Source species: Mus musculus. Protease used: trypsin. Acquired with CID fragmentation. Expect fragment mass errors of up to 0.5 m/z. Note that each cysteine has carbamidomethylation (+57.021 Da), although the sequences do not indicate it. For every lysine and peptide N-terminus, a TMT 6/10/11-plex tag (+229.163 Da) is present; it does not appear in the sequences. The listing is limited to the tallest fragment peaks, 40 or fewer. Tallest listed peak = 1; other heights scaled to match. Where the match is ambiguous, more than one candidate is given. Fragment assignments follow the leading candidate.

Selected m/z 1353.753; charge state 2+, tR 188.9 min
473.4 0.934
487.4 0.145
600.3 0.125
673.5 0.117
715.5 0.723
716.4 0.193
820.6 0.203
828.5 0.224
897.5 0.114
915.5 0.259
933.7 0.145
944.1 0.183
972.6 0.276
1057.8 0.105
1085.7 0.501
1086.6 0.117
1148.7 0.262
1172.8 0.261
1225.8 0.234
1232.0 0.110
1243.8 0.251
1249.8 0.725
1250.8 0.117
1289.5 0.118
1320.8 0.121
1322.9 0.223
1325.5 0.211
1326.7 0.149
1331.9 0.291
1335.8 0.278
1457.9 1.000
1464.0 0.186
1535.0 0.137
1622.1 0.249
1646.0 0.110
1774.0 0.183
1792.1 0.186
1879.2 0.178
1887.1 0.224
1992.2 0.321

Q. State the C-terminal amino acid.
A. Lysine, i.e. K.

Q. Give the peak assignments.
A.
y2 473.4
b3 487.4
b4 600.3
y4 673.5
b5 715.5
b5+i 716.4
y5 820.6
b6 828.5
b7-H2O 897.5
b7 915.5
y6 933.7
b8 972.6
a9 1057.8
b9 1085.7
b9+i 1086.6
y8 1148.7
b10 1172.8
b11-H2O 1225.8
b11 1243.8
y9 1249.8
y9+i 1250.8
b13 1457.9
y11 1464.0
y12 1535.0
y13 1622.1
b15 1646.0
b16 1774.0
y15 1792.1
y16 1879.2
b17 1887.1
y17 1992.2

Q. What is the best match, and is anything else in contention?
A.
* EGALDLSGLSAVDTSQLFSIPK 99%

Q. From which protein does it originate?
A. Phosphoenolpyruvate carboxykinase [GTP], mitochondrial (Pck2, Q8BH04), residues 579 to 600.